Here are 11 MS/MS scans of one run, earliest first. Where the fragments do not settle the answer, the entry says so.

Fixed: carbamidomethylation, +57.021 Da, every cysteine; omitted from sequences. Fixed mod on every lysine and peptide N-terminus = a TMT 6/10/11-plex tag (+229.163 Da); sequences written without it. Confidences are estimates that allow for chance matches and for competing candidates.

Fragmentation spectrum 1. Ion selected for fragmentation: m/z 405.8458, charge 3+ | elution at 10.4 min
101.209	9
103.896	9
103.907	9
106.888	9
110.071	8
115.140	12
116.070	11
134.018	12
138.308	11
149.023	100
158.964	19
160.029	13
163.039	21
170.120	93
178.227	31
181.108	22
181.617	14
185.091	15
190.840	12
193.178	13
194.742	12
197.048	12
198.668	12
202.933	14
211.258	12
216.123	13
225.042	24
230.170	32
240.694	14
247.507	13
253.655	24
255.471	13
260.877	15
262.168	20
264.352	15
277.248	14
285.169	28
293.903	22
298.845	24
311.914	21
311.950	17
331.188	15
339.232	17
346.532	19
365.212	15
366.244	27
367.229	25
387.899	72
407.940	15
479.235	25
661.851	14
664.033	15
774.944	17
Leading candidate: no peptide assigned
Measured neutral mass: 1214.516 Da

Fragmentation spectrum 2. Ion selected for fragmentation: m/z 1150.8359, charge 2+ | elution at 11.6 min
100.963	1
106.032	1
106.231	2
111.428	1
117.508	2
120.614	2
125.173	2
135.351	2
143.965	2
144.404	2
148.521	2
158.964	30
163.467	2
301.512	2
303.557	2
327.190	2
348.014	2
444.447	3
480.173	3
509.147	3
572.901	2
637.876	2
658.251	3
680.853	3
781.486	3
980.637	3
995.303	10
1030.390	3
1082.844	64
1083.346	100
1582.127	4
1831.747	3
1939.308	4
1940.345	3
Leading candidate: no reliable match
Measured neutral mass: 2299.657 Da

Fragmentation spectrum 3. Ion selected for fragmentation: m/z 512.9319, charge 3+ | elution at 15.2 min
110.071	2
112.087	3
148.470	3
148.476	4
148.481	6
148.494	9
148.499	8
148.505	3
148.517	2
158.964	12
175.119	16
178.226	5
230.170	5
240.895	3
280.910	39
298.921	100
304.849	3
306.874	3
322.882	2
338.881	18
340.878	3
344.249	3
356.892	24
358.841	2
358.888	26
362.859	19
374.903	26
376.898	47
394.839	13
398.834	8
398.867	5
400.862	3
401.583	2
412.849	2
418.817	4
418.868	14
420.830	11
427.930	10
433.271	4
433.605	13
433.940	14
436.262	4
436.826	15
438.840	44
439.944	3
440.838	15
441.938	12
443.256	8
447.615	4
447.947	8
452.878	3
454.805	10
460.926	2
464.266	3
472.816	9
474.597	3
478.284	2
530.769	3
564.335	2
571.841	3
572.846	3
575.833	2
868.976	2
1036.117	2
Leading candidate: unknown
Measured neutral mass: 1535.774 Da

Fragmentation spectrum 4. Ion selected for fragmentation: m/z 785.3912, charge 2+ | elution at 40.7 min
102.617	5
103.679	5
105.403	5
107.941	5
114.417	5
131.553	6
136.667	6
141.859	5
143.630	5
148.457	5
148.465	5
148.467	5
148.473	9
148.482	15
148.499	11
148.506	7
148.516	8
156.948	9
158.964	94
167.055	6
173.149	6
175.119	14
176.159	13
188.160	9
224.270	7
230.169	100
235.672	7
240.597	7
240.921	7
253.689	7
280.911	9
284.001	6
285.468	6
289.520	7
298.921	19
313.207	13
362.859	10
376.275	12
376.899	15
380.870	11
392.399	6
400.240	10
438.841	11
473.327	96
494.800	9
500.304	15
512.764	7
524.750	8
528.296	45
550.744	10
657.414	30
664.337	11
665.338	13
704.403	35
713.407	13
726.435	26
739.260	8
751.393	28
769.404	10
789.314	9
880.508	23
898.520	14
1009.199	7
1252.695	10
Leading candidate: M(ox)SQPGS(ph)PSPK (35%); M(ox)S(ph)QPGSPSPK (25%)
Localization is not certain.
Measured neutral mass: 1568.768 Da
What each peak is under the best match: 230.17: whole tag; 376.28: y1; 400.24: b2-CH4SO; 473.33: y2; 528.30: b3-CH4SO; 657.41: y4; 726.44: y5-H3PO4; 880.51: y7-H3PO4

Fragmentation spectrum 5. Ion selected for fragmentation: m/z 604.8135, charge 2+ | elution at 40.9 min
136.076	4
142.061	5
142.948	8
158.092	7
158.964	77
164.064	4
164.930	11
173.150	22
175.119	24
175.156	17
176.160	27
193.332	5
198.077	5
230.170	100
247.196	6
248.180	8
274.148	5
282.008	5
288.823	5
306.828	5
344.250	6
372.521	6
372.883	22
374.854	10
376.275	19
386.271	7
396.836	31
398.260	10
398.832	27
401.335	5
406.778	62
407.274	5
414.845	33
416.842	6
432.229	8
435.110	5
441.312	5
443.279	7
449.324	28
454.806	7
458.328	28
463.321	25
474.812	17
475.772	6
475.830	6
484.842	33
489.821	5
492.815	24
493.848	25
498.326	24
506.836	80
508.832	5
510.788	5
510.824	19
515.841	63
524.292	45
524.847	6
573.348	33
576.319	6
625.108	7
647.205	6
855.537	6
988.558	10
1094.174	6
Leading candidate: unknown
Measured neutral mass: 1207.612 Da

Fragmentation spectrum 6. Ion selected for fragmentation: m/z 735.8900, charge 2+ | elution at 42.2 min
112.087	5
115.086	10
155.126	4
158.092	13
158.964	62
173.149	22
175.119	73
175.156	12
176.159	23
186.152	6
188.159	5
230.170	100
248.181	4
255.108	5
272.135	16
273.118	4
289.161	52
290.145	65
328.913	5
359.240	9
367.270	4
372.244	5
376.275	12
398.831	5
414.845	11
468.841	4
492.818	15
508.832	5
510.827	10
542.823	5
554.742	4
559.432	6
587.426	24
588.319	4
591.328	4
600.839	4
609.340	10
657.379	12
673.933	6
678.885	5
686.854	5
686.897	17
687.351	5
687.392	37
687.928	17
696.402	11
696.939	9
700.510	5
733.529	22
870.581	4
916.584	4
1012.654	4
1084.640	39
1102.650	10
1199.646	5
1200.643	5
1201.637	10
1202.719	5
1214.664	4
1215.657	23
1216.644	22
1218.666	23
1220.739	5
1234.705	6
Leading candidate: no reliable match
Measured neutral mass: 1469.765 Da

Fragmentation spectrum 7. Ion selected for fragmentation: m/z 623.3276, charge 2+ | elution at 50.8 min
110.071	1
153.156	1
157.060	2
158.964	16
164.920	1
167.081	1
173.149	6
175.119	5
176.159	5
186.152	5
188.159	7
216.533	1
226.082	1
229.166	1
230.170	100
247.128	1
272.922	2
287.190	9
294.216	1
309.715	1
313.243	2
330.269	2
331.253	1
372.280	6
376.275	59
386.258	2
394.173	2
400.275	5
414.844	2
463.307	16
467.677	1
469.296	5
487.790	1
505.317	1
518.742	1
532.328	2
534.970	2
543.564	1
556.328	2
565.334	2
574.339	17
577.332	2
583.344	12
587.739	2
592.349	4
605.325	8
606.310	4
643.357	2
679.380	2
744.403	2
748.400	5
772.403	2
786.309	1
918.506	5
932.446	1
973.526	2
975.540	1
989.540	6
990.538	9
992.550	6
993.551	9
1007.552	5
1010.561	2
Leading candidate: GLS(ph)SSEK (95%)
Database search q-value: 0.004 | Measured neutral mass: 1244.641 Da
What each peak is: 230.17: whole tag; 287.19: b1; 372.28: a2; 376.28: y1; 400.28: b2; 469.30: b3-H3PO4; 505.32: y2; 556.33: b4-H3PO4; 574.34: prec-H3PO4(2+); 592.35: y3; 643.36: b5-H3PO4; 679.38: y4; 748.40: y5-H3PO4; 772.40: b6-H3PO4

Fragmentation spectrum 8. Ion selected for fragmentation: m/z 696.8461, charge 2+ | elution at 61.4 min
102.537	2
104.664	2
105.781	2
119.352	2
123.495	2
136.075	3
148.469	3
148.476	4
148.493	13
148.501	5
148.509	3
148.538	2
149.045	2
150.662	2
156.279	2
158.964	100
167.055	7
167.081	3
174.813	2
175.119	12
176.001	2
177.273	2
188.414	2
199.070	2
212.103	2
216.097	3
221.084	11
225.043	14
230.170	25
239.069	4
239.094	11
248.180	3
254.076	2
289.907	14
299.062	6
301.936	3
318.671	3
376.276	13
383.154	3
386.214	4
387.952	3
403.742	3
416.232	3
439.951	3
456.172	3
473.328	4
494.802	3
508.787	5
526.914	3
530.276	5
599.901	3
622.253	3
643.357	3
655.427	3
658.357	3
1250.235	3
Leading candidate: not identified
Measured neutral mass: 1391.678 Da

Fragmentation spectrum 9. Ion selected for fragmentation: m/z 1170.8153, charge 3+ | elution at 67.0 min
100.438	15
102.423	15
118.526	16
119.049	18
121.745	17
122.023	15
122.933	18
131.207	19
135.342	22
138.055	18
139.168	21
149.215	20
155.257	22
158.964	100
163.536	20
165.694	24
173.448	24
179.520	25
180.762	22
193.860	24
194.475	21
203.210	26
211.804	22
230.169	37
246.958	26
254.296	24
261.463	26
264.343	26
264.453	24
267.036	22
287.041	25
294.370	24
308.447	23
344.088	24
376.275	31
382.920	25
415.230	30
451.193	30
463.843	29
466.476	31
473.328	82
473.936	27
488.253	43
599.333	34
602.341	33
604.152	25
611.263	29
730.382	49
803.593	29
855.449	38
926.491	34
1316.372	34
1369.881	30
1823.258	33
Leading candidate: no confident match
Measured neutral mass: 3509.424 Da

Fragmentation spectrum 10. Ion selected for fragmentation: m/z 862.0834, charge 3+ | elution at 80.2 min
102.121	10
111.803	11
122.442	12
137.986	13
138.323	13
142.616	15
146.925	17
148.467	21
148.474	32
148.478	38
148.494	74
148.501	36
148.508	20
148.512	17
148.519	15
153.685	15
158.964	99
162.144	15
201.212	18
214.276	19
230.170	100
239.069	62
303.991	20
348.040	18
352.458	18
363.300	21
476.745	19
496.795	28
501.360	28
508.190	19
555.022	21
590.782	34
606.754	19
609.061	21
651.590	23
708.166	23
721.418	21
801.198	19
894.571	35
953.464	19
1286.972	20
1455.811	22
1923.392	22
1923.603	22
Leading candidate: unassigned
Measured neutral mass: 2583.228 Da

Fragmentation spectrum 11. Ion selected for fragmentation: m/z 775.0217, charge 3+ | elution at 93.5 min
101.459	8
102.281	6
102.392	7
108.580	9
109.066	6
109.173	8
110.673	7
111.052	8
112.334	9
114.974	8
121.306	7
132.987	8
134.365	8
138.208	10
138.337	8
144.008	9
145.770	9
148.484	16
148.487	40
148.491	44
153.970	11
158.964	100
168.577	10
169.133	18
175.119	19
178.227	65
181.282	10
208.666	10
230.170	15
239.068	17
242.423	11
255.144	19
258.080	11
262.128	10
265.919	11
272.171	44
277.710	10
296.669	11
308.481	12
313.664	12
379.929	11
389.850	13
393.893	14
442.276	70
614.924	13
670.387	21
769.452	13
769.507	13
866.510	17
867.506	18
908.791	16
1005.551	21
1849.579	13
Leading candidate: no peptide assigned
Measured neutral mass: 2322.043 Da

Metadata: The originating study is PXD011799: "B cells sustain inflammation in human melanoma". This sample is of Homo sapiens origin. Conditions of this sample: material: EBV-immortalized B cells (peripheral blood and tumor-associated); extract: TiO2 phosphopeptide enrichment; fraction: 9. Digestion was done with trypsin. Peptides were fragmented with HCD and the spectra were recorded on Orbitrap Fusion Lumos.